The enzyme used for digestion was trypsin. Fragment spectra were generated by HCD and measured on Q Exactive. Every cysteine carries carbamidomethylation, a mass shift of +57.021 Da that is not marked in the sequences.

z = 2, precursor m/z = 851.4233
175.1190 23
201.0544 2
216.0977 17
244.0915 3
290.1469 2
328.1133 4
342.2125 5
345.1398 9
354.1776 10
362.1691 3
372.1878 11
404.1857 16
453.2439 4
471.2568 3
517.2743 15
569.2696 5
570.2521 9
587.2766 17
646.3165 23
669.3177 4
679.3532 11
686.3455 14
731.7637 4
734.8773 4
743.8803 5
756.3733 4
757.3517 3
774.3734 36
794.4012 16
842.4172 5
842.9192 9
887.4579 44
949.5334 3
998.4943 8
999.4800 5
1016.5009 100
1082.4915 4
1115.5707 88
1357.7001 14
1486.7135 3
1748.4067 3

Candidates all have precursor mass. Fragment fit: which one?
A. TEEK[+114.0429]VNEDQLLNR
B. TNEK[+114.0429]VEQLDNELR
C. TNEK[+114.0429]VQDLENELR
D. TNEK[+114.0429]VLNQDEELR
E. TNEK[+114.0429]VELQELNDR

Final answer: E, TNEK[+114.0429]VELQELNDR. Compare the matched b and y ions: 2 for A, 12 for B, 10 for C, 10 for D and 16 for E.

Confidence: secure
Fragment annotation: 175.12 [y1 +R] | 290.15 [y2 +D] | 404.19 [y3 +N] | 517.27 [y4 +L] | 646.32 [y5 +E] | 774.37 [y6 +Q] | 887.46 [y7 +L] | 1016.50 [y8 +E] | 1115.57 [y9 +V] | 1357.70 [y10 +K[+114.0429]] | 679.35 [y10^2] | 743.88 [y11^2 +E] | 216.10 [b2 +TN] | 345.14 [b3 +E] | 587.28 [b4 +K[+114.0429]] | 686.35 [b5 +V] | 756.37 [y6-18] | 757.35 [y6-17] | 998.49 [y8-18] | 999.48 [y8-17] | 734.88 [y11-18^2] | 328.11 [b3-17] | 569.27 [b4-18] | 570.25 [b4-17] | 669.32 [b5-17] | 842.42 [prec-18^2] | 842.92 [prec-17^2] | 244.09 [int NE] | 342.21 [int K[+114.0429]V] | 354.18 [int EK[+114.0429]-18] | 372.19 [int EK[+114.0429]] | 453.24 [int EK[+114.0429]V-18] | 471.26 [int EK[+114.0429]V]